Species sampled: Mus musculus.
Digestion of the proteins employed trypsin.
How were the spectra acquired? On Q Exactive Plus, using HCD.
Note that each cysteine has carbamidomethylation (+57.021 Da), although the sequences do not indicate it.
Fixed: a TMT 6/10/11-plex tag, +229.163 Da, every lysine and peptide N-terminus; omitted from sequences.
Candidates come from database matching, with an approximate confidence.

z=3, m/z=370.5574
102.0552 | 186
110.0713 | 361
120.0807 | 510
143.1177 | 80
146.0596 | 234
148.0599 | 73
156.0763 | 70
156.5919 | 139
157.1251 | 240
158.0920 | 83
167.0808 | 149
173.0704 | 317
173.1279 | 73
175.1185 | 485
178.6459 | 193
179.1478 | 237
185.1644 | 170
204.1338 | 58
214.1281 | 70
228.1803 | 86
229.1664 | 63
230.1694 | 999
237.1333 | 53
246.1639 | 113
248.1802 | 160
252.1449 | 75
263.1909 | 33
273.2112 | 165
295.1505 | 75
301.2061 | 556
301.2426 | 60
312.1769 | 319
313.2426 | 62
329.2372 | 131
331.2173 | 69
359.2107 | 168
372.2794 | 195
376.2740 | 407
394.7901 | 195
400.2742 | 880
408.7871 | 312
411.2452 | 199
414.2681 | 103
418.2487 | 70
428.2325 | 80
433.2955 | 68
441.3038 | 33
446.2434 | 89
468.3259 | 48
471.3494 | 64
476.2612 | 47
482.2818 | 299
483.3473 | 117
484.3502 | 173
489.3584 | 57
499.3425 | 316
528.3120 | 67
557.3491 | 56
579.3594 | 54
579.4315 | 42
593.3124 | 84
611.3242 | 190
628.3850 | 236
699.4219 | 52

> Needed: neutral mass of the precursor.
Take the m/z, subtract 1.00728, multiply what remains by 3, and you get 1108.650 Da.

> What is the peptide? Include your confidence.
AVVEAVHR
Match confidence: 0.99

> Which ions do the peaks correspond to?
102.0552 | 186 imm. E
110.0713 | 361 imm. H
120.0807 | 510 unknown
143.1177 | 80 unknown
146.0596 | 234 unknown
148.0599 | 73 unknown
156.0763 | 70 unknown
156.5919 | 139 y(2)^2+
157.1251 | 240 unknown
158.0920 | 83 y(1)-NH3
167.0808 | 149 unknown
173.0704 | 317 unknown
173.1279 | 73 unknown
175.1185 | 485 y(1)
178.6459 | 193 unknown
179.1478 | 237 unknown
185.1644 | 170 unknown
204.1338 | 58 unknown
214.1281 | 70 unknown
228.1803 | 86 unknown
229.1664 | 63 unknown
230.1694 | 999 tag ion
237.1333 | 53 internal VH
246.1639 | 113 unknown
248.1802 | 160 unknown
252.1449 | 75 unknown
263.1909 | 33 unknown
273.2112 | 165 a(1)
295.1505 | 75 y(2)-NH3
301.2061 | 556 b(1)
301.2426 | 60 unknown
312.1769 | 319 y(2)
313.2426 | 62 unknown
329.2372 | 131 unknown
331.2173 | 69 unknown
359.2107 | 168 unknown
372.2794 | 195 a(2)
376.2740 | 407 unknown
394.7901 | 195 unknown
400.2742 | 880 b(2)
408.7871 | 312 unknown
411.2452 | 199 y(3)
414.2681 | 103 unknown
418.2487 | 70 unknown
428.2325 | 80 unknown
433.2955 | 68 unknown
441.3038 | 33 unknown
446.2434 | 89 unknown
468.3259 | 48 unknown
471.3494 | 64 a(3)
476.2612 | 47 unknown
482.2818 | 299 y(4)
483.3473 | 117 unknown
484.3502 | 173 unknown
489.3584 | 57 unknown
499.3425 | 316 b(3)
528.3120 | 67 unknown
557.3491 | 56 unknown
579.3594 | 54 unknown
579.4315 | 42 unknown
593.3124 | 84 y(5)-H2O
611.3242 | 190 y(5)
628.3850 | 236 b(4)
699.4219 | 52 b(5)

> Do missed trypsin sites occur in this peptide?
Zero.

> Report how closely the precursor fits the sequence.
The theoretical m/z is 370.5591, which gives an error of -4.7 ppm.

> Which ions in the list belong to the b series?
b1, b2, b3, b4 and b5.

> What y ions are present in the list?
y1, y2, y3, y4 and y5.